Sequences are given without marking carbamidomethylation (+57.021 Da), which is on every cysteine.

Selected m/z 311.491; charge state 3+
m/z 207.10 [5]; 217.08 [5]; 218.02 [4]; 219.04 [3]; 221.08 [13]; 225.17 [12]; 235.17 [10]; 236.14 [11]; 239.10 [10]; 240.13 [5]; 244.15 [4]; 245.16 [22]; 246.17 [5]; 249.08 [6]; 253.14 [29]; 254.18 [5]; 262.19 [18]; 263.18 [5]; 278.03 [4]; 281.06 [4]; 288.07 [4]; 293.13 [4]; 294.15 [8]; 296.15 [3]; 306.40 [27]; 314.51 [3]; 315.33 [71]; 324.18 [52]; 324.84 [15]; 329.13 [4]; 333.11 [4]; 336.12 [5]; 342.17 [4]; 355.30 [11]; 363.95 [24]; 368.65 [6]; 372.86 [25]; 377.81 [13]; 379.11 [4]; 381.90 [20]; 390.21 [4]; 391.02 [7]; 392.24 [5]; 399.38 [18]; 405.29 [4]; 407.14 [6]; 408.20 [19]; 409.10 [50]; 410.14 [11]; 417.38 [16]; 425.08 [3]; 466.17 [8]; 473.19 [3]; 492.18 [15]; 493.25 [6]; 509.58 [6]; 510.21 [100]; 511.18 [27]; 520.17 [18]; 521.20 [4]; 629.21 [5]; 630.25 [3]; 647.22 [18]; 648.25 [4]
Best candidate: VADHTFSR (prob. 99%)
Modifications: none; Chemical formula: C40H61N13O13; Backbone bonds with an ion: 6 of 7; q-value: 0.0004; Source protein: 3-dehydroquinate synthase (aroB, P31102); Position in protein: 339-346; Taxon: Bacillus subtilis; Residues the ladder does not order: S7-R8
Peak identities: 510.21 [y4]; 315.33 [y5-18^2+]; 324.18 [y5^2+]; 409.10 [y3]; 511.18 [y4 M+1]; 381.90 [y6^2+]; 262.19 [y2]; 647.22 [y5]; 417.38 [y7^2+]; 410.14 [y3 M+1]; 648.25 [y5 M+1]

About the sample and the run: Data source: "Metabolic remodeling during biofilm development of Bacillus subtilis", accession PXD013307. The material is from Bacillus subtilis subsp. subtilis NCIB 3610 = ATCC 6051 = DSM 10. Cell pellets lysed in 6 M guanidine HCl with heating, methanol precipitation, reduction/alkylation (TCEP/CAA) in urea, overnight trypsin digestion, Strata-X desalting; peptides analysed by nanoLC-MS/MS on Orbitrap instruments. Conditions of this sample: strain: NCIB 3610; material: pellicle biofilm cells; time: 28 h. Peptides were produced with trypsin as the protease. Fragmentation technique: HCD. Fragment tolerance: 0.5 m/z.